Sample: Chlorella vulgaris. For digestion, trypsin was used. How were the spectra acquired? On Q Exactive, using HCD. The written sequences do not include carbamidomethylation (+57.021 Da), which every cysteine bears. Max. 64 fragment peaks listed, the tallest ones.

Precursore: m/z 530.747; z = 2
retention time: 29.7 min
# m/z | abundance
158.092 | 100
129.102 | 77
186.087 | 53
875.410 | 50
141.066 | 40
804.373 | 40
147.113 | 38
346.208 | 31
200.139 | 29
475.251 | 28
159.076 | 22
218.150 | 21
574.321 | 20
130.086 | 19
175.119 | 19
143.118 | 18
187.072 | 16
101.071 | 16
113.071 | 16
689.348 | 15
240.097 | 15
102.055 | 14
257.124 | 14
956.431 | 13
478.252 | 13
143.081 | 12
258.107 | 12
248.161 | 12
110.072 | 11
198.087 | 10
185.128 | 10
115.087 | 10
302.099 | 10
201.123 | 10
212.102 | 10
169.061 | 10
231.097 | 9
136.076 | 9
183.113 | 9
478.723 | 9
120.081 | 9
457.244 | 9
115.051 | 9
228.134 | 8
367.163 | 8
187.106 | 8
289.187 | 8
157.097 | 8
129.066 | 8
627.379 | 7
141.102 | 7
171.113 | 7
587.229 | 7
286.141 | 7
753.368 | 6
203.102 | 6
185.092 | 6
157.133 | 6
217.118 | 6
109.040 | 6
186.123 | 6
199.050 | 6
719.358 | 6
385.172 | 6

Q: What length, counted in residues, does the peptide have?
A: The peptide has 11 residues.

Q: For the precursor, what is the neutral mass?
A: The expression (m/z − 1.00728) × 2 evaluates to 1059.479 Da.

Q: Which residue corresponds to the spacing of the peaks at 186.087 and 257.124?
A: The gap equals 71.037 and corresponds to alanine (A), which has a residue mass of 71.037.

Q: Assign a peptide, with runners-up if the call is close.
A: NAADDVEGAAK, probability 99%

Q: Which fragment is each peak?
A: {"101.071": "internal GA-28", "102.055": "immonium E", "115.087": "internal AA-28", "129.066": "internal GA", "129.102": "y1-18", "130.086": "y1-17", "143.081": "internal AA", "147.113": "y1", "158.092": "a2", "159.076": "internal AD-28", "169.061": "b2-17", "186.087": "b2", "187.072": "internal AD", "200.139": "y2-18", "201.123": "y2-17", "218.150": "y2", "240.097": "b3-17", "257.124": "b3", "258.107": "internal AAD", "286.141": "internal VEG", "289.187": "y3", "302.099": "internal ADD", "346.208": "y4", "457.244": "y5-18", "475.251": "y5", "574.321": "y6", "689.348": "y7", "804.373": "y8", "875.410": "y9"}